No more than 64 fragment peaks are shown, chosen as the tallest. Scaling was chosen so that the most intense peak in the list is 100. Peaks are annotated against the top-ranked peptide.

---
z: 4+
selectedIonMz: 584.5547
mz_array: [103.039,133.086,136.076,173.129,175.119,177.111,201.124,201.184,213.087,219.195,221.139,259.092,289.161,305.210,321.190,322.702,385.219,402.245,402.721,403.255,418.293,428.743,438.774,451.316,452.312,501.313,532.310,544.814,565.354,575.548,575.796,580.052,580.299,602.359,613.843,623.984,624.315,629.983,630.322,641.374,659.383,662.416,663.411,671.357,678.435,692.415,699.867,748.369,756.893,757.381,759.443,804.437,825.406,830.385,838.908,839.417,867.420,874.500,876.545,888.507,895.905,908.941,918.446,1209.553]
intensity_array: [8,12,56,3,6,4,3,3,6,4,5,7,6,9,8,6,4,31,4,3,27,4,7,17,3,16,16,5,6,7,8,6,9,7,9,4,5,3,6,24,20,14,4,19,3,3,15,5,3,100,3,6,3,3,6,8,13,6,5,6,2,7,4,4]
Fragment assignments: 175.119 y1, 289.161 y2, 402.245 y3, 501.313 y4, 602.359 y5, 659.383 y6, 418.293 b1, 532.310 b6^2, 613.843 b7^2, 671.357 b8^2, 699.867 b9^2, 757.381 b10^2, 838.908 b11^2, 867.420 b12^2, 385.219 y3-NH3, 641.374 y6-H2O, 321.190 y6-H2O^2, 804.437 y7-H2O, 402.721 y7-H2O^2, 748.369 b10-H2O^2, 908.941 b13-H2O^2, 580.052 precursor-H2O^4, 580.299 precursor-NH3^4, 173.129 int(TV-CO), 201.124 int(TV), 136.076 immonium Y, 305.210 intact tag, 839.417 b11^2 13C
Top candidate: [iTRAQ8plex]-LINRFDYDGDYGTVLNR
Est. probability: 99%
Formula: C97[13C]7H159N28[15N]O32; Calculated mass: 2334.1911 Da; Intensity explained: 70%; Bond coverage: 12 of 16; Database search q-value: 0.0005; Organism: Phaeodactylum tricornutum; Measured neutral mass: 2334.190 Da; Residues the ladder does not order: I2-D6

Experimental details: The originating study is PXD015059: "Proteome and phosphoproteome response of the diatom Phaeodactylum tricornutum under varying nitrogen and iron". Sample source (organism): Phaeodactylum tricornutum. The sample: material: cells. The proteins were cleaved with trypsin. The mass spectrometer was LTQ Orbitrap Velos.